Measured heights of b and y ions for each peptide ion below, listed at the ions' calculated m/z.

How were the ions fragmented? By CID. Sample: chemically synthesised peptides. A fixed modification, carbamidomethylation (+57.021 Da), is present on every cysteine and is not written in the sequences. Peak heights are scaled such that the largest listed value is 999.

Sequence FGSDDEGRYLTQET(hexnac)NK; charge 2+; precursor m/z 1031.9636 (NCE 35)
407.156   50 <b4>
514.209   10 <b9^2>
522.183   559 <b5>
565.283   90 <y3>
570.751   10 <b10^2>
651.226   140 <b6>
685.305   90 <b12^2>
694.325   110 <y4>
706.854   50 <y10^2>
708.247   20 <b7>
749.826   70 <b13^2>
771.376   450 <y11^2>
822.384   170 <y5>
828.889   789 <y12^2>
864.348   280 <b8>
886.403   30 <y13^2>
901.889   30 <b14^2>
923.432   420 <y6>
958.911   80 <b15^2>
1140.496   979 <b10>
1199.579   80 <y8>
1241.543   410 <b11>
1355.680   10 <y9>
1369.602   589 <b12>
1412.702   290 <y10>
1498.645   999 <b13>
1541.744   300 <y11>
1802.771   60 <b14>
1858.830   10 <y14>

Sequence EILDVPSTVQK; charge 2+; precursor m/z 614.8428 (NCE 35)
243.134   50 <b2>
275.171   20 <y2>
356.218   50 <b3>
374.240   10 <y3>
379.724   10 <y7^2>
471.245   60 <b4>
475.287   20 <y4>
493.779   70 <y9^2>
550.322   40 <y10^2>
562.320   60 <y5>
570.313   260 <b5>
659.372   999 <y6>
667.366   20 <b6>
754.398   20 <b7>
758.441   180 <y7>
855.446   30 <b8>
873.468   150 <y8>
954.514   20 <b9>
986.552   140 <y9>
1082.573   40 <b10>
1099.636   20 <y10>

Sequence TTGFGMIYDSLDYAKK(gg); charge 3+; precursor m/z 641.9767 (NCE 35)
203.103   60 <b2>
260.124   30 <b3>
261.156   40 <y1>
312.179   50 <y4^2>
369.693   20 <y5^2>
389.251   60 <y2>
407.193   30 <b4>
426.235   40 <y6^2>
460.288   100 <y3>
464.214   10 <b5>
469.751   60 <y7^2>
527.264   100 <y8^2>
595.254   60 <b6>
608.796   110 <y9^2>
623.351   370 <y4>
665.338   50 <y10^2>
708.339   40 <b7>
730.858   80 <y11^2>
738.378   170 <y5>
759.369   200 <y12^2>
832.903   200 <y13^2>
851.462   50 <y6>
861.414   999 <y14^2>
871.402   160 <b8>
911.938   90 <y15^2>
938.494   40 <y7>
986.429   10 <b9>
1053.521   20 <y8>
1073.461   20 <b10>
1186.545   30 <b11>
1216.584   10 <y9>
1301.572   10 <b12>

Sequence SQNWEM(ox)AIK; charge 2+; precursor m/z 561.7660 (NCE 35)
216.098   240 <b2>
239.638   70 <y4^2>
260.197   40 <y2>
330.141   60 <b3>
331.234   50 <y3>
397.199   10 <y6^2>
454.221   60 <y7^2>
478.269   110 <y4>
516.220   140 <b4>
518.250   90 <y8^2>
607.312   260 <y5>
645.263   60 <b5>
792.298   40 <b6>
793.391   290 <y6>
863.335   50 <b7>
907.434   999 <y7>
976.419   270 <b8>

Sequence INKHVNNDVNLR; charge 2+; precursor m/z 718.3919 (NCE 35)
228.134   30 <b2>
288.203   20 <y2>
356.229   60 <b3>
365.696   10 <y6^2>
402.246   50 <y3>
493.288   20 <b4>
501.314   360 <y4>
540.781   509 <y9^2>
574.794   50 <b10^2>
592.357   230 <b5>
604.828   470 <y10^2>
616.341   80 <y5>
631.336   10 <b11^2>
661.850   220 <y11^2>
706.399   100 <b6>
730.384   90 <y6>
820.442   30 <b7>
844.427   629 <y7>
935.469   240 <b8>
943.496   629 <y8>
1034.538   50 <b9>
1080.554   999 <y9>
1148.581   40 <b10>
1208.649   30 <y10>
1261.665   40 <b11>

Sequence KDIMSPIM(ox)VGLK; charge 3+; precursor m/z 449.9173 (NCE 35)
147.113   30 <y1>
208.647   30 <y4^2>
244.129   20 <b2>
260.197   50 <y2>
282.165   70 <y5^2>
288.147   110 <b5^2>
317.218   140 <y3>
336.673   300 <b6^2>
338.707   20 <y6^2>
357.213   60 <b3>
387.233   999 <y7^2>
393.215   140 <b7^2>
416.287   230 <y4>
430.749   340 <y8^2>
466.733   160 <b8^2>
488.254   260 <b4>
496.269   130 <y9^2>
516.267   60 <b9^2>
544.778   50 <b10^2>
552.811   20 <y10^2>
563.322   669 <y5>
575.286   549 <b5>
601.320   130 <b11^2>
610.325   10 <y11^2>
672.339   180 <b6>
676.406   110 <y6>
773.459   170 <y7>
785.423   50 <b7>
860.491   30 <y8>

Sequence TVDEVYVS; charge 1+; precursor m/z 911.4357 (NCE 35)
445.193   53 <b4>
544.261   160 <b5>
707.325   386 <b6>
711.320   27 <y6>
806.393   999 <b7>

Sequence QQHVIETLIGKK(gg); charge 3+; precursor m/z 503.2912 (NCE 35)
247.130   10 <b4^2>
257.124   20 <b2>
261.156   50 <y1>
280.182   200 <y4^2>
303.672   20 <b5^2>
336.724   80 <y5^2>
368.193   40 <b6^2>
387.248   90 <y6^2>
389.251   130 <y2>
394.183   20 <b3>
418.717   110 <b7^2>
446.272   989 <y3>
451.769   180 <y7^2>
475.259   699 <b8^2>
493.252   220 <b4>
508.311   30 <y8^2>
531.801   200 <b9^2>
557.845   30 <y9^2>
559.356   999 <y4>
560.311   300 <b10^2>
606.336   40 <b5>
624.359   40 <b11^2>
626.375   70 <y10^2>
672.440   150 <y5>
690.404   40 <y11^2>
735.378   30 <b6>
773.488   60 <y6>
836.426   40 <b7>
902.531   40 <y7>
949.510   60 <b8>

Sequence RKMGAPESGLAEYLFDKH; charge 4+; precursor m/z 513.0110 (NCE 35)
156.077   120 <y1>
272.655   20 <b5^2>
273.637   70 <y4^2>
284.172   90 <y2>
285.203   20 <b2>
321.181   50 <b6^2>
330.179   110 <y5^2>
343.183   10 <b10^3>
366.862   20 <b11^3>
379.198   10 <y9^3>
385.703   90 <b7^2>
398.205   30 <y10^3>
399.199   90 <y3>
409.877   20 <b12^3>
411.711   380 <y6^2>
416.244   30 <b3>
427.215   20 <y11^3>
429.219   50 <b8^2>
457.729   70 <b9^2>
464.231   20 <b13^3>
470.230   20 <y12^3>
473.265   30 <b4>
476.232   40 <y7^2>
501.926   50 <b14^3>
502.581   999 <y13^3>
526.260   20 <y14^3>
544.302   330 <b5>
545.267   120 <y15^3>
546.267   420 <y4>
549.790   230 <b11^2>
550.948   90 <b15^3>
568.293   20 <y9^2>
589.291   20 <b16^3>
596.803   70 <y10^2>
614.311   659 <b12^2>
631.645   110 <y17^3>
631.989   60 <b17^3>
640.320   210 <y11^2>
641.355   230 <b6>
659.351   210 <y5>
695.843   869 <b13^2>
704.841   120 <y12^2>
752.385   210 <b14^2>
753.367   380 <y13^2>
770.398   30 <b7>
817.396   20 <y15^2>
822.414   80 <y6>
825.919   60 <b15^2>
883.433   180 <b16^2>
951.457   20 <y7>
1022.494   10 <y8>